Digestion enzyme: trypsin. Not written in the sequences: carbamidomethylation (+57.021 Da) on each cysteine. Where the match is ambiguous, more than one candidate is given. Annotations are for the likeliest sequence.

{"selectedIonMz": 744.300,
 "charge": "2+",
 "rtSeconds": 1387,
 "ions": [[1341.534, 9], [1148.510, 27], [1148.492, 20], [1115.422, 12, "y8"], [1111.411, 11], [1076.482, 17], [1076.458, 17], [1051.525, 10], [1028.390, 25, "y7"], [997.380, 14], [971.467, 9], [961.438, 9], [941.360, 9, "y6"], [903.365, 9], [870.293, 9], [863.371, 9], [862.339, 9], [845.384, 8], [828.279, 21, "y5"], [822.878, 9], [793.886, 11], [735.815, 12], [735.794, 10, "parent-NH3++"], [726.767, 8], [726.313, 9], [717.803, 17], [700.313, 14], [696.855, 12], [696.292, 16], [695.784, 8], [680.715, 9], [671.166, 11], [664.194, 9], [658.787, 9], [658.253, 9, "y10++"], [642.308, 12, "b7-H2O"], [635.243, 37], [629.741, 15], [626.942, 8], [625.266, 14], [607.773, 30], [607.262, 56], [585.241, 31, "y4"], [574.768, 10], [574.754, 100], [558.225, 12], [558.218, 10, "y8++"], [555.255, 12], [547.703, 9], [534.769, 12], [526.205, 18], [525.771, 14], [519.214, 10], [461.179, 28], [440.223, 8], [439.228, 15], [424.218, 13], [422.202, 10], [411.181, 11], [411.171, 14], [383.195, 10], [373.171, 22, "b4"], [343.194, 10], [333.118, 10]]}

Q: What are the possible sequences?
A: TAAESSLY(ph)SCYR, 95%